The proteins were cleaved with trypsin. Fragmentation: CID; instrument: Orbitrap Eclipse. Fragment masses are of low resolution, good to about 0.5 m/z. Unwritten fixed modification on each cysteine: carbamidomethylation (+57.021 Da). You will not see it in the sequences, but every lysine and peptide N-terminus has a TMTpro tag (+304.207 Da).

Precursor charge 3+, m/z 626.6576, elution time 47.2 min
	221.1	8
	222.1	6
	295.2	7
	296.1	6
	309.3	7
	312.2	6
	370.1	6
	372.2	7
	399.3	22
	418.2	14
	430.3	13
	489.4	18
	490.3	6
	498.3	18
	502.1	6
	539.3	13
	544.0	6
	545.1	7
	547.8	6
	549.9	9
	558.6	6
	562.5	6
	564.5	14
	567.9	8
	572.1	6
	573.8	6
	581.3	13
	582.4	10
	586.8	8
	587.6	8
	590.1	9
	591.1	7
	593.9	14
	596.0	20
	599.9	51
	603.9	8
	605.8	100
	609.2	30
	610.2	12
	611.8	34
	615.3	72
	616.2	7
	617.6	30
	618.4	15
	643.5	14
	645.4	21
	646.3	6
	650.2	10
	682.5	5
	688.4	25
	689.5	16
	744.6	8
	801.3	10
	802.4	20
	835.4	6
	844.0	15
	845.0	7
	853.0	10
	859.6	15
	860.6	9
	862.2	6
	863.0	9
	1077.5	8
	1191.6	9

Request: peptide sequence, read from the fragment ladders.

For precursor m/z 626.6576 and charge 3+: neutral mass 1876.951 Da.

y ions, from the C-terminus, starting at water plus a proton (19.018):
y2 312.2: +293.2 = tentatively H + R, order unknown
y3 399.3: +87.1 = S
y4 498.3: +99.0 = V
y5 645.4: +147.1 = perhaps F, or M(+15.99)
y6 744.6: +99.2 = V
y7 801.3: +56.7 = G
The last y ion falls 1076.7 short of MH+, which corresponds to a gap, not read here

b ions, from the N-terminus, starting at a proton (1.007):
b1 418.2: +417.2 = L/I with the terminal +304.21
b2 489.4: +71.2 = A
b4 688.4: +199.0 = tentatively A + Q, order unknown
b5 802.4: +114.0 = N
b6 859.6: +57.2 = G
b ion 1077.5: +217.9 = tentatively A + F, or A + M(+15.99), or M + S, order unknown

Result: LA[199.0 Da]NG[217.9 Da]GV[147.1 Da]VS[293.2 Da], incomplete where a mass is shown. L stands for leucine or isoleucine, which have the same mass.

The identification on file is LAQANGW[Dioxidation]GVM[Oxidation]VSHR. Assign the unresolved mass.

199.0 = QA (calculated 199.096)
217.9 = W[Dioxidation] (calculated 218.069)
147.1 = M[Oxidation] (calculated 147.035)
293.2 = HR (calculated 293.160)
Its calculated mass is 1876.954 Da, and the precursor gives 1876.951.

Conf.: 0.90
Peak labels:
295.2 → y2-NH3
312.2 → y2
399.3 → y3
418.2 → b1
489.4 → b2
490.3 → b2 isotope
498.3 → y4
567.9 → b8++
586.8 → y10-H2O++
596.0 → y10++
617.6 → b9++ or b3
645.4 → y5
646.3 → y5 isotope
688.4 → b4
744.6 → y6
801.3 → y7
802.4 → b5
859.6 → b6
860.6 → b6 isotope
1077.5 → b7